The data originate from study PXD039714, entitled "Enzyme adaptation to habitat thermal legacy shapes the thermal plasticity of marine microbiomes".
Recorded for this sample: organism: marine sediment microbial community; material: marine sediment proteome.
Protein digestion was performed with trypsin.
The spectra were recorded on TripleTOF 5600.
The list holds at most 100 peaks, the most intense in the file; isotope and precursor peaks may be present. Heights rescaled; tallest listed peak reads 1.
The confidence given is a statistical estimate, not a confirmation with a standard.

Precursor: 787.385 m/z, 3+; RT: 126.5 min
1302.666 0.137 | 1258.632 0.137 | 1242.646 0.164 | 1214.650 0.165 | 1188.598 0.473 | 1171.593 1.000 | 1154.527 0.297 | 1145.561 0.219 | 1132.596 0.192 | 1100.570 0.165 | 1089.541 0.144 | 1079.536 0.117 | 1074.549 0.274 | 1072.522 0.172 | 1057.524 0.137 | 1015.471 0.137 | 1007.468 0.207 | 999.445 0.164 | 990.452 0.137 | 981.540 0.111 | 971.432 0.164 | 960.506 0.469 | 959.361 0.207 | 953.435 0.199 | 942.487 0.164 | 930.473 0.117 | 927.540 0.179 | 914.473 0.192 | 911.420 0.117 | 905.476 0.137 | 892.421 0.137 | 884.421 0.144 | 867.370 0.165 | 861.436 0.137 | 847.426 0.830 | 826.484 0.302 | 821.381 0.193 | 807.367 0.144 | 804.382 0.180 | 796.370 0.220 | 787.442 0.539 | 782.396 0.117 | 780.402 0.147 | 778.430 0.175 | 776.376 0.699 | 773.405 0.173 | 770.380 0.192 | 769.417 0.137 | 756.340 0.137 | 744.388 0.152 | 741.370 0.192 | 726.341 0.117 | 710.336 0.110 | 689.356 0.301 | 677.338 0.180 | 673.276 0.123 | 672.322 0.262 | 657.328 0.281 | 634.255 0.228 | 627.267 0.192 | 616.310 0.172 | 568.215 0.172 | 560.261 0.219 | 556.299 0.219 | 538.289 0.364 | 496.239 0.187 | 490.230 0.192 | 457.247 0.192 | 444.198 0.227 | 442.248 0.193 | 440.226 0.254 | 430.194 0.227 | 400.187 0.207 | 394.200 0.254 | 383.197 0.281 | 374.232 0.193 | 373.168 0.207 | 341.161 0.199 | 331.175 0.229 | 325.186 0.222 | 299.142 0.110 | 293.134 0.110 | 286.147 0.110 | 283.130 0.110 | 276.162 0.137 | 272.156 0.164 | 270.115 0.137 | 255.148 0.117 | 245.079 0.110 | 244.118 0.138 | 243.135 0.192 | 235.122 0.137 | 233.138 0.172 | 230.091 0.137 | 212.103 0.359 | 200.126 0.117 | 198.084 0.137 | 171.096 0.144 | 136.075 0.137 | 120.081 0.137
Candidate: GLNTAVGDEGGFAPNLASNEDALK, strong, 90%
Modified residues: none; Chemical formula: C100H158N28O38; Calculated mass: 2359.1292 Da; Bonds covered: 10 of 23; Measured neutral mass: 2359.133 Da; Residues the ladder does not order: G1-A5, G7-G11, N19-K24
Explained peaks:
689.356  y(6)
776.376  y(7)
847.426  y(8)
960.506  y(9)
1074.549  y(10)
1171.593  y(11)
1242.646  y(12)
457.247  b(5)
556.299  b(6)
971.432  b(11)
672.322  y(6)-NH3
942.487  y(9)-H2O
1057.524  y(10)-NH3
538.289  b(6)-H2O
710.336  b(8)-H2O
953.435  b(11)-H2O
325.186  int. PNL
120.081  Imm-F